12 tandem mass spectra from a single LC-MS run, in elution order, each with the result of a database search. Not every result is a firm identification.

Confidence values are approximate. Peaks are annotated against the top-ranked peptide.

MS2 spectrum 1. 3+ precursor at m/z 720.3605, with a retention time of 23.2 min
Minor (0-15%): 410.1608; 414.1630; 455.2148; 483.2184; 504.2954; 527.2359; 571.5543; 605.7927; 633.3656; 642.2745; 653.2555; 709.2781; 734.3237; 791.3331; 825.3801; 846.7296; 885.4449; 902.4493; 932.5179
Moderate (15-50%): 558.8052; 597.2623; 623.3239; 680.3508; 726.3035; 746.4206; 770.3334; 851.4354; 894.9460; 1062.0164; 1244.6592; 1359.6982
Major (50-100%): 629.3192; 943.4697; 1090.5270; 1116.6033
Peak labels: 504.2954 [y4+]; 746.4206 [y6+ +EL]; 932.5179 [y8+ +SV]; 1116.6033 [y10+ +PS]; 558.8052 [y10++]; 1244.6592 [y12+ +GA]; 1359.6982 [y13+ +D]; 680.3508 [y13++]; 851.4354 [y16++ +N(+0.98)NI]; 894.9460 [y17++ +S]; 943.4697 [y18++ +P]; 629.3192 [y18+++]; 414.1630 [PSN(+0.98)N internal]; 642.2745 [PSN(+0.98)NID internal]
Matches: {"SSVPSN(+0.98)NIDGAPSSVELSKNR": "low, 60%", "SSVPSNN(+0.98)IDGAPSSVELSKNR": "very low, 30%"}

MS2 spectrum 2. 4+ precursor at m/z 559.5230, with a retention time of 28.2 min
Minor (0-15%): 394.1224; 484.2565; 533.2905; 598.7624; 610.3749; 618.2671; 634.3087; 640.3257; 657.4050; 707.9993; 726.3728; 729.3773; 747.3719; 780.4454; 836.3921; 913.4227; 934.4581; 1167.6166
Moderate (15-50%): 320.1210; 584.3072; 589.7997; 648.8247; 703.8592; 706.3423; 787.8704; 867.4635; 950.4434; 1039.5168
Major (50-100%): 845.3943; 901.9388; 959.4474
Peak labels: 780.4454 [y6+]; 867.4635 [y7+ +S]; 1039.5168 [y8+ +D(+57.02)]; 1167.6166 [y9+ +K]; 584.3072 [y9++]; 648.8247 [y10++ +E]; 706.3423 [y11++ +D]; 787.8704 [y12++ +Y]; 845.3943 [y13++ +D]; 901.9388 [y14++ +L]; 959.4474 [y15++ +D]; 707.9993 [y17+++ +GF]; 640.3257 [y10-NH3++]; 836.3921 [y13-H2O++]; 950.4434 [y15-H2O++]; 394.1224 [DYD internal]
Matches: {"IGFDLDYDEKD(+57.02)SSYNRIK": "low, 60%", "IGFDLDYDEK(+57.02)DSSYNRIK": "very low, 10%"}

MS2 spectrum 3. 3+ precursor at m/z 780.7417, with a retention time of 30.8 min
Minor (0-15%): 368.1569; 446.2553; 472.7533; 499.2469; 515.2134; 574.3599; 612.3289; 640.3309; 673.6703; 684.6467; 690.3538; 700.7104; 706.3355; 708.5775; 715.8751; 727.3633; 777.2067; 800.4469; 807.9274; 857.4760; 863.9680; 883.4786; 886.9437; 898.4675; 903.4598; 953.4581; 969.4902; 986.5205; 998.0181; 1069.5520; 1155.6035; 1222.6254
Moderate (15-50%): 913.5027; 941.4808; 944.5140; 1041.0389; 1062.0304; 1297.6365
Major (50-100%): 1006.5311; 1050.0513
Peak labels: 446.2553 [y4+]; 574.3599 [y5+ +K]; 800.4469 [y7+ +PE]; 857.4760 [y8+ +G]; 944.5140 [y9+ +S]; 472.7533 [y9++]; 863.9680 [y15++]; 913.5027 [y16++ +V]; 1006.5311 [y18++ +GE]; 1050.0513 [y19++ +S]; 515.2134 [b5+]; 727.3633 [b7+ +VI]; 883.4786 [b8+ +R]; 1069.5520 [b9+ +W]; 1297.6365 [b11+ +NN]; 1062.0304 [b19++]; 969.4902 [y17-NH3++]; 998.0181 [y18-NH3++]; 1041.0389 [y19-H2O++]; 368.1569 [b4-H2O+]
Matches: {"(+27.99)-NVSGEVIRWNNVSGPEKIDAK": "fairly high, 85%"}
Explained intensity: 76%

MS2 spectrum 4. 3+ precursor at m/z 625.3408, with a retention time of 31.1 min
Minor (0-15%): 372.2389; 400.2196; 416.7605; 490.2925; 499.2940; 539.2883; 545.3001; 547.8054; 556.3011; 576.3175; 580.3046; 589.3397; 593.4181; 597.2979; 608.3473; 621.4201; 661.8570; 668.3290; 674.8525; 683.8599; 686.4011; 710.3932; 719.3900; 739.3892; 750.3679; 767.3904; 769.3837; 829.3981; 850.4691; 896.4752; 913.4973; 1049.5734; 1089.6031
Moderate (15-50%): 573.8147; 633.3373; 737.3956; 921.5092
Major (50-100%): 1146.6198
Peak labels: 608.3473 [y4+]; 737.3956 [y5+ +E]; 850.4691 [y6+ +I]; 921.5092 [y7+ +A]; 1049.5734 [y8+ +Q]; 1146.6198 [y9+ +P]; 573.8147 [y9++]; 719.3900 [y5-H2O+]; 597.2979 [b7-H2O+]; 710.3932 [b8-H2O+]; 400.2196 [TANI internal]; 539.2883 [PQAIE internal]; 668.3290 [PQAIEE internal]
Matches: {"AGTVTANIPQAIEEFK(+57.02)K": "very low, 25%", "AGTVTANIPQAIEE(+57.02)FKK": "very low, 10%"}

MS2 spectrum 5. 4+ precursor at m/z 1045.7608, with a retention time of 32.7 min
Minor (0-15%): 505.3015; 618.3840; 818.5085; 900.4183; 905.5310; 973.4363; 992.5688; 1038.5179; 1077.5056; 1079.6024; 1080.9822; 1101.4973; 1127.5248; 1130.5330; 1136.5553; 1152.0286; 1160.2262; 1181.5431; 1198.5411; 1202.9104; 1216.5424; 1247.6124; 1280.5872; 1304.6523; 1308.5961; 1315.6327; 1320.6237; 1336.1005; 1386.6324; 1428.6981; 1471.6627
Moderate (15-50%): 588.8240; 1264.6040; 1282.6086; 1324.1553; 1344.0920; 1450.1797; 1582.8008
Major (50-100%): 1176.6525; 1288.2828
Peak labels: nothing assigned
Matches: no confident match

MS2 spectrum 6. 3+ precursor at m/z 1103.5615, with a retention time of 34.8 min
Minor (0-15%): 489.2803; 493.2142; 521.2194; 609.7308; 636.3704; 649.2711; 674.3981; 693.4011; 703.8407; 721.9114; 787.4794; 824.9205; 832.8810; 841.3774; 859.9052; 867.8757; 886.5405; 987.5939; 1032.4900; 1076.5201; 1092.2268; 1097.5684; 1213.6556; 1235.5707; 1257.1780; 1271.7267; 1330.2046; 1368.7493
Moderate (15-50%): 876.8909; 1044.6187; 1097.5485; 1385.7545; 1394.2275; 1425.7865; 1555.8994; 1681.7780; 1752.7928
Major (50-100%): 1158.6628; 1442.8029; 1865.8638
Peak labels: 489.2803 [y4+]; 674.3981 [y6+ +GK]; 787.4794 [y7+ +I]; 886.5405 [y8+ +V]; 987.5939 [y9+ +T]; 1044.6187 [y10+ +G]; 1158.6628 [y11+ +N]; 1271.7267 [y12+ +L]; 636.3704 [y12++]; 693.4011 [y13++ +N]; 1442.8029 [y14+ +G]; 721.9114 [y14++]; 1555.8994 [y15+ +I]; 1330.2046 [y25++]; 1394.2275 [y26++ +Q]; 521.2194 [b5+]; 649.2711 [b6+ +Q]; 841.3774 [b15++]; 1752.7928 [b16+ +A]; 876.8909 [b16++]; 1865.8638 [b17+ +I]; 1368.7493 [y13-NH3+]; 1425.7865 [y14-NH3+]; 867.8757 [b16-H2O++]; 1097.5485 [precursor-NH3+++]
Matches: {"GC(+57.02)GFVQFANRQSAEEAIGNLNGTVIGKNTVR at M+1": "fairly high, 90%"}
Explained intensity: 81%

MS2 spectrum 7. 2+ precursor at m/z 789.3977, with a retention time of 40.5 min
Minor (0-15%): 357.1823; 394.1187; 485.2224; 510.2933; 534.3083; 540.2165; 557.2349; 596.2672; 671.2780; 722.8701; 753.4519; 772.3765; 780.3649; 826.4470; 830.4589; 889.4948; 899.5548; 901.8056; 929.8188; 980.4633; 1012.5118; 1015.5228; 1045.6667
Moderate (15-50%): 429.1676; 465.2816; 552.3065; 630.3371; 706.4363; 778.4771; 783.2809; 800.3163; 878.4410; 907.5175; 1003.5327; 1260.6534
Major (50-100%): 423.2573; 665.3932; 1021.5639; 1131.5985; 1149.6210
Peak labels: 423.2573 [y3+ +YLK]; 552.3065 [y4+ +E]; 665.3932 [y5+ +L]; 778.4771 [y6+ +I]; 907.5175 [y7+ +E]; 1021.5639 [y8+ +N]; 1149.6210 [y9+ +Q]; 557.2349 [b5+]; 671.2780 [b6+ +N]; 800.3163 [b7+ +E]; 1131.5985 [y9-H2O+]; 1260.6534 [y10-NH3+]; 630.3371 [y10-H2O++]; 722.8701 [y12-H2O++]
Matches: {"(+27.99)-SANQQNEILEYLK": "low, 45%", "S(+27.99)ANQQNEILEYLK": "low, 40%"}

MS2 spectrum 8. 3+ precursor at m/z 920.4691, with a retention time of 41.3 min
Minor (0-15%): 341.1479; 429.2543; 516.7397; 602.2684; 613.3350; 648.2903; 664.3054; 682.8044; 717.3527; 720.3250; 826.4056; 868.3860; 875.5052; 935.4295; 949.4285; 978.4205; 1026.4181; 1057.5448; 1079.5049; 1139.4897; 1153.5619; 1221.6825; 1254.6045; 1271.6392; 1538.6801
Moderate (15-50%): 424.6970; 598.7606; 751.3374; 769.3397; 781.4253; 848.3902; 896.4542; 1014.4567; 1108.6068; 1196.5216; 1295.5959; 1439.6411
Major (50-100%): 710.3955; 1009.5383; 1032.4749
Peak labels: 429.2543 [y5+]; 613.3350 [y7+ +PS]; 710.3955 [y8+ +P]; 781.4253 [y9+ +A]; 896.4542 [y10+ +D]; 1009.5383 [y11+ +L]; 1108.6068 [y12+ +V]; 1221.6825 [y13+ +L]; 1026.4181 [b9+]; 1139.4897 [b10+ +L]; 1196.5216 [b11+ +G]; 1295.5959 [b12+ +V]; 1439.6411 [b14+ +SG]; 341.1479 [PDQ internal]
Matches: {"FAPDQSVEQLGVSGVLVLDAPPSGPAGK, carrying an aluminium ion in place of three protons (+23.958 Da) at an undetermined site": "low, 40%"}

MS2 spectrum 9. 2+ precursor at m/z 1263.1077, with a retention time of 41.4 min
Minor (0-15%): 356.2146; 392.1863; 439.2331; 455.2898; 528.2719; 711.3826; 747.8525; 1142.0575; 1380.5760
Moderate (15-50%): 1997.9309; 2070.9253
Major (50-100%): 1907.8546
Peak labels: 528.2719 [y5+]; 1907.8546 [y16+]; 2070.9253 [y17+ +Y]; 1142.0575 [y19++ +IV]; 356.2146 [b3+ +ELI]; 455.2898 [b4+ +V]; 1997.9309 [b16+]; 439.2331 [PNNL internal]
Matches: {"ELIVYPTGETMREYWEPNNLA": "fairly high, 90%"}
Explained intensity: 95%

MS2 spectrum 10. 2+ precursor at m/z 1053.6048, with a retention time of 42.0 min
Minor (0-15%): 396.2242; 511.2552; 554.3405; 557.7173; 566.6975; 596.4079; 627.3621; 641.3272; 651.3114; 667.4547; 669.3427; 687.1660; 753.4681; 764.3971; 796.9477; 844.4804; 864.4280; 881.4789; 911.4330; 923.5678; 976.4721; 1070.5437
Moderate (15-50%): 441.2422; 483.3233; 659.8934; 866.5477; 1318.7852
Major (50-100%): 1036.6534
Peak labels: 1070.5437 [y11+]; 441.2422 [b5+]; 554.3405 [b6+ +L]; 753.4681 [b8+ +KA]; 866.5477 [b9+ +L]; 923.5678 [b10+ +G]; 1036.6534 [b11+ +L]; 1318.7852 [b14+ +PNA]; 659.8934 [b14++]; 844.4804 [b18-NH3++]; 396.2242 [LPNA internal]; 511.2552 [PNAID internal]
Matches: {"AGQLALKALGLPNAIDGTLVGN": "fairly high, 90%"}
Explained intensity: 70%

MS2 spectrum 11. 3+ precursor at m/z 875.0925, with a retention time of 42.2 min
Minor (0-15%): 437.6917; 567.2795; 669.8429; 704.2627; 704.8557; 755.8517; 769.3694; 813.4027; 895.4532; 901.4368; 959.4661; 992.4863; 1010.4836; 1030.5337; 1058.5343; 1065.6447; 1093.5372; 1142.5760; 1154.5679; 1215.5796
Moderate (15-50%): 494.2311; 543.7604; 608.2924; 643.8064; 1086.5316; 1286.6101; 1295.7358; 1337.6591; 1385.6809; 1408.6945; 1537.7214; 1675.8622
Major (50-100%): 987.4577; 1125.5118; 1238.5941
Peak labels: 567.2795 [y5+]; 895.4532 [y8+ +AKE]; 1010.4836 [y9+ +D]; 1125.5118 [y10+ +D]; 1238.5941 [y11+ +L]; 1337.6591 [y12+ +V]; 1408.6945 [y13+ +A]; 704.8557 [y13++]; 1537.7214 [y14+ +E]; 769.3694 [y14++]; 704.2627 [b5+]; 437.6917 [b7++ +LG]; 987.4577 [b8+ +L]; 494.2311 [b8++]; 1086.5316 [b9+ +V]; 543.7604 [b9++]; 1215.5796 [b10+ +E]; 608.2924 [b10++]; 1286.6101 [b11+ +A]; 643.8064 [b11++]; 1385.6809 [b12+ +V]; 1093.5372 [b19++]; 992.4863 [y9-H2O+]; 959.4661 [a8+]; 1058.5343 [a9+]
Matches: {"C(+57.02)R(+14.02)EEDLGLVEAVLDDAKEEYAGK": "low, 40%", "C(+57.02)RE(+14.02)EDLGLVEAVLDDAKEEYAGK": "very low, 15%", "C(+57.02)REE(+14.02)DLGLVEAVLDDAKEEYAGK": "very low, 15%", "C(+57.02)REED(+14.02)LGLVEAVLDDAKEEYAGK": "very low, 10%"}

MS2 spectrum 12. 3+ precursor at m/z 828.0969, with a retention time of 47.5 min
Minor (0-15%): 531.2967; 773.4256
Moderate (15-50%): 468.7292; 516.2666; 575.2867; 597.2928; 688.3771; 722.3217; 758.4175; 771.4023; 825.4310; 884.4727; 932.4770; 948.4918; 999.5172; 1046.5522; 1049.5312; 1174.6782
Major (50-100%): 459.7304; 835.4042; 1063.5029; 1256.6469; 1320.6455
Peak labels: 575.2867 [y5+]; 722.3217 [y6+ +M(+15.99)]; 948.4918 [y8+ +II]; 1063.5029 [y9+ +D]; 1320.6455 [y12+ +GSI]; 835.4042 [b7+]; 468.7292 [b8++ +T]; 1049.5312 [b9+ +I]; 771.4023 [y7-CH4SO+]; 1256.6469 [y12-CH4SO+]; 459.7304 [b8-H2O++]; 516.2666 [b9-H2O++]
Matches: {"MKLADIM(+31.99)TILGSIDIIM(+15.99)GEVDR": "very low, 25%", "M(+31.99)KLADIMTILGSIDIIM(+15.99)GEVDR": "very low, 15%"}

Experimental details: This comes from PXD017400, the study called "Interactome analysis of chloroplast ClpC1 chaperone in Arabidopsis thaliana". The sample analysed here came from Arabidopsis thaliana. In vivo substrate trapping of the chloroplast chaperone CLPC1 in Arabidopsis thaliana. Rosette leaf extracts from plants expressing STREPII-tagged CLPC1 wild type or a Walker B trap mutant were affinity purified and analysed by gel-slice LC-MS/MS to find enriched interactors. Strep-Tactin XT affinity purification, SDS-PAGE, 6 gel slices per lane, in-gel trypsin digestion, nanoLC C18 100 min gradient, Q Exactive data-dependent MS/MS. Sample conditions: material: rosette leaf, StrepTactin affinity eluate. Proteins were subjected to digestion with trypsin. The measurements were made on Q Exactive.